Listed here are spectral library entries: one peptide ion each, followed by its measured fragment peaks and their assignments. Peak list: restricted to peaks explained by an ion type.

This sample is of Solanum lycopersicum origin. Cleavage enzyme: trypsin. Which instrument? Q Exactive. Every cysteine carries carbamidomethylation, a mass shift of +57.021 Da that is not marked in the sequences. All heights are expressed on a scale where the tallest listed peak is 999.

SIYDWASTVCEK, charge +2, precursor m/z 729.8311
129.103	370 <y1-H2O>;
130.086	95 <y1-NH3>;
136.076	583 <imm(Y)>;
147.113	96 <y1>;
159.092	268 <imm(W)>;
173.129	999 <a2>;
201.123	408 <b2>;
279.096	86 <internal-YD>;
302.114	55 <internal-DW>;
436.187	300 <y3>;
535.258	90 <y4>;
636.302	99 <y5>;
723.333	354 <y6>;
794.373	372 <y7>;
980.446	89 <y8>;
1095.489	206 <y9>;
1258.549	219 <y10>
Probability correct: 0.99